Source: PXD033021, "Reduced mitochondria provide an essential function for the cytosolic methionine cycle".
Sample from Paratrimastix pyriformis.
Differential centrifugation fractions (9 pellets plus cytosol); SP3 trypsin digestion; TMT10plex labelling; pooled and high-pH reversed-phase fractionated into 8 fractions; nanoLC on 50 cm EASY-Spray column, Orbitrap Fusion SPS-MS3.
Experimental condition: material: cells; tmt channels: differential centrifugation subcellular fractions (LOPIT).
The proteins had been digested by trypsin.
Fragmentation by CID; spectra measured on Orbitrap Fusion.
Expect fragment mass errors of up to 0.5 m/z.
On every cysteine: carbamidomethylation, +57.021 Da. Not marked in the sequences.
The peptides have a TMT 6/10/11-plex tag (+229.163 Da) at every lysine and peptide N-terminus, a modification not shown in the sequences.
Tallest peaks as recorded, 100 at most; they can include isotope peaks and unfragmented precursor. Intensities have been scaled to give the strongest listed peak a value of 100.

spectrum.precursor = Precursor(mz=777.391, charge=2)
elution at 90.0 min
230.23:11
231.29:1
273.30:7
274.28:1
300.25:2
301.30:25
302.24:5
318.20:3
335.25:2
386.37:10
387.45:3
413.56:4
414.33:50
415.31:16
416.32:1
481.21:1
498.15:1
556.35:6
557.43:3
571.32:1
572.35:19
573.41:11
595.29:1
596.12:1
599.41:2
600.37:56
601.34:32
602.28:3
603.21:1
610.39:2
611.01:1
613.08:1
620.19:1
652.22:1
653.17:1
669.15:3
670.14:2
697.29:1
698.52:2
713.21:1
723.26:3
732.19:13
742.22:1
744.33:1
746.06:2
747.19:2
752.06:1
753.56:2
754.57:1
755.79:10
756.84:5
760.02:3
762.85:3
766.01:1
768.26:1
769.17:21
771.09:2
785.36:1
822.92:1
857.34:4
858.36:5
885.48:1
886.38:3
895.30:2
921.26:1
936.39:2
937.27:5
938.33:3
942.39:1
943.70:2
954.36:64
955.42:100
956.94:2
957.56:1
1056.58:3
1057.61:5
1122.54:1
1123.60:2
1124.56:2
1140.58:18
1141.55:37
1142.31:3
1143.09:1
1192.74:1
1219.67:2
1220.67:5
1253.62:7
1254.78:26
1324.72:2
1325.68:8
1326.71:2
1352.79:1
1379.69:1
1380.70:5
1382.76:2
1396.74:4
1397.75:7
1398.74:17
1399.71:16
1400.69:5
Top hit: ALWPSTGNYCR
Confidence in the match: 99%
Chemical formula: C66[13C]4H105N18[15N]O19S
Calculated mass: 1552.7659 Da
Explained intensity: 38%
Backbone bonds with an ion: 6 of 10
Species: Paratrimastix pyriformis
Order not fixed by the main ion series: S5-N8, C10-R11
Ion assignments:
  273.30 a1
  301.30 b1
  318.20 y2-NH3
  386.37 a2
  414.33 b2
  415.31 b2 M+1
  572.35 a3
  600.37 b3
  857.34 y7
  936.39 y8-H2O
  954.36 y8
  1056.58 b8
  1140.58 y9
  1219.67 b9
  1253.62 y10